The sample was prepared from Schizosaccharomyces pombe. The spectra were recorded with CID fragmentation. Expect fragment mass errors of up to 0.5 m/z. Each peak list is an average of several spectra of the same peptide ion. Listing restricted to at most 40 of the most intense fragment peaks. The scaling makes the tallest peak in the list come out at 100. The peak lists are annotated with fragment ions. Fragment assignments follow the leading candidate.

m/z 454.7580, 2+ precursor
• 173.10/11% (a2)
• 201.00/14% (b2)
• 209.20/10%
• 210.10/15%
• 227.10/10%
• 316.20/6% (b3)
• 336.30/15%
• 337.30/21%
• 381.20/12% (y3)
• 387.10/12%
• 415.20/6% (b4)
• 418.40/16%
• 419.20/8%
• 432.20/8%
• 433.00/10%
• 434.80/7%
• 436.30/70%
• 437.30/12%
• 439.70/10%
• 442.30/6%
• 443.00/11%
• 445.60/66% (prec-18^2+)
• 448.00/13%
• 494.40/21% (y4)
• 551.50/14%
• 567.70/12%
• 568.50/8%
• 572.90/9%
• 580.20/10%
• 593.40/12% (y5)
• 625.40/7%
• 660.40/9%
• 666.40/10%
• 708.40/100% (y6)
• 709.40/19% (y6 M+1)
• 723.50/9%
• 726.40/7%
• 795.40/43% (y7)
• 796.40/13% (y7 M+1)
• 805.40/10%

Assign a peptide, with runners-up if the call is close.
ISDVLFSK, 0.99

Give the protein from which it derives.
Helicase sen1 (sen1, Q92355), residues 444 to 451.